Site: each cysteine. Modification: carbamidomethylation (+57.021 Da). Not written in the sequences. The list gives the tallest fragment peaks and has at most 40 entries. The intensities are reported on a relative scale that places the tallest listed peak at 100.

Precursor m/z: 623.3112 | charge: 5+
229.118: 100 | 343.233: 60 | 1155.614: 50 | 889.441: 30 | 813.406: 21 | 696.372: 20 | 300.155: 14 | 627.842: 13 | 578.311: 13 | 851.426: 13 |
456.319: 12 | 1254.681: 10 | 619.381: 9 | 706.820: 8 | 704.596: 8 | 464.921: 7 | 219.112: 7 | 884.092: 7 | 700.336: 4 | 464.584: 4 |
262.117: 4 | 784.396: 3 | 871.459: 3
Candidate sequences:
  VEAFNNAQDHFVSYVHVGAAAEHYLPVK | probable, 90%
Monoisotopic mass: 3111.5203 Da; Mass error: -0.2 ppm; Share of listed intensity explained: 90%; Bonds covered: 11 of 27; From protein: Phosphoenolpyruvate carboxykinase (ATP) (pckA, A5VX32); Protein positions: 83-110; Organism: Pseudomonas putida; Neutral mass: 3111.520 Da; Order taken from the database: V1-E2, A7-V15, G18-H23, P26-K28
What each peak is:
ion	m/z
y3 +PVK	343.23
y4 +L	456.32
y5 +Y	619.38
y11	1155.61
y11^2	578.31
y12 +V	1254.68
y12^2	627.84
y13^2 +H	696.37
y13^3	464.58
y22^3	813.41
y23^3 +N	851.43
y24^3 +N	889.44
b2 +VE	229.12
b3 +A	300.16
int(AF)	219.11
int(FN)	262.12

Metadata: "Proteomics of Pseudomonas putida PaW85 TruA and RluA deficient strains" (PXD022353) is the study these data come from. Organism: Pseudomonas putida KT2440. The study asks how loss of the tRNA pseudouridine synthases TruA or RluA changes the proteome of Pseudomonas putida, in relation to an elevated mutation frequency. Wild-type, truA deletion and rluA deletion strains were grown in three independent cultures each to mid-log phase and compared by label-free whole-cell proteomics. Conditions of this sample: strain: PaW85 (KT2440 isogenic); material: whole cells; genotype: wild type; medium: M9 glucose + casamino acids; time: mid-log phase. Protease for the digest: trypsin. The data come from LTQ Orbitrap XL.